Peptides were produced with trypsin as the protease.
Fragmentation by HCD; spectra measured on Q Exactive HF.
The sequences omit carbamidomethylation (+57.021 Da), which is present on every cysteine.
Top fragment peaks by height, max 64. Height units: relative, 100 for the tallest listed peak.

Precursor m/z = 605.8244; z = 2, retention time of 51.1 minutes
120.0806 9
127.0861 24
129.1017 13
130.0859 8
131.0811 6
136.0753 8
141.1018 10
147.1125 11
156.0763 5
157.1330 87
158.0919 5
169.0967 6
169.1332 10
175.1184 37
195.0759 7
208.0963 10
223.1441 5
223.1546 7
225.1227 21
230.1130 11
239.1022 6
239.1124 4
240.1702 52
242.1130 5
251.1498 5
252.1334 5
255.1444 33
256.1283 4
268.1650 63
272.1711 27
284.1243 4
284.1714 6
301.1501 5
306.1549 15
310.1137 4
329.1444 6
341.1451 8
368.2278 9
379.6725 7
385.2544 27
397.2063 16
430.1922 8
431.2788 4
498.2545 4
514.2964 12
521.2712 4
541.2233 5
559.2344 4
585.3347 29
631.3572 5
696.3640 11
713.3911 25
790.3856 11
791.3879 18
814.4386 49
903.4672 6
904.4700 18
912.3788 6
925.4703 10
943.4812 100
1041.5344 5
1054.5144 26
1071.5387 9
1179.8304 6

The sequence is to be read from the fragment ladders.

Precursor m/z 605.8244, charge 2+, neutral mass 1209.634 Da.

y fragments, read from the C-terminus, starting with one water and one proton (19.018):
y1 175.1184: +156.1006 = R
y2 272.1711: +97.0527 = P
y3 385.2544: +113.0833 = L/I
y4 514.2964: +129.0420 = E
y5 585.3347: +71.0383 = A
y6 713.3911: +128.0564 = Q
y7 814.4386: +101.0475 = T
y8 943.4812: +129.0426 = E
y9 1071.5387: +128.0575 = Q
Between the last y ion and the whole peptide (MH+): 139.10 = L/I with the terminal +26.02

b series from the N-terminal end, starting value H+ (1.007):
b? 268.1650: +267.1577 = an open gap
b? 397.2063: +129.0413 = E
b? 498.2545: +101.0482 = T

For the matched peptide, [+26.0157]-IQETQAELPR, the calculated mass is 1209.635 Da. Caveat: nothing in these steps tells L from I.

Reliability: 90%
Matched peaks: 175.1184 [y1], 272.1711 [y2], 385.2544 [y3], 514.2964 [y4], 585.3347 [y5], 713.3911 [y6], 814.4386 [y7], 943.4812 [y8], 1071.5387 [y9], 268.1650 [b2], 397.2063 [b3], 498.2545 [b4], 158.0919 [y1-NH3], 255.1444 [y2-NH3], 368.2278 [y3-NH3], 696.3640 [y6-NH3], 925.4703 [y8-H2O], 1054.5144 [y9-NH3], 240.1702 [a2], 230.1130 [int TQ], 301.1501 [int TQA], 329.1444 [int QAE], 430.1922 [int ETQA]